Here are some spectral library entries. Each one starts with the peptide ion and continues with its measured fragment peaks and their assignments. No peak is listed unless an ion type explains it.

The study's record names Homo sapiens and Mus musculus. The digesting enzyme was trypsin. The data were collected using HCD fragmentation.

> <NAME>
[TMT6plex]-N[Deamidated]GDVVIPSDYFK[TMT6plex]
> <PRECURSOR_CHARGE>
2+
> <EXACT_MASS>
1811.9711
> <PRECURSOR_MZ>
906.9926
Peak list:
x=1468.780 y=1715 y11
x=1296.738 y=829 y9
x=1127.574 y=1411 b9
x=1098.594 y=1732 y7
x=985.516 y=10000 y6
x=967.510 y=471 y6-18
x=925.520 y=227 b7
x=898.471 y=336 precursor-17^2+
x=897.986 y=469 precursor-18^2+
x=888.462 y=631 y5
x=828.463 y=4377 b6
x=801.437 y=781 y4
x=800.467 y=1056 a6
x=715.381 y=7038 b5
x=686.406 y=4029 y3
x=616.313 y=3303 b4
x=610.252 y=227 int(PSDYF)
x=588.322 y=600 a4
x=523.343 y=1667 y2
x=517.245 y=5444 b3
x=463.184 y=346 int(PSDY)
x=376.275 y=3950 y1
x=371.194 y=276 int(GDVV)
x=345.197 y=8843 b1
x=300.119 y=564 int(PSD)
x=230.170 y=6091 whole tag
x=136.076 y=242 imm(Y)
x=120.081 y=209 imm(F)
Confidence: 99%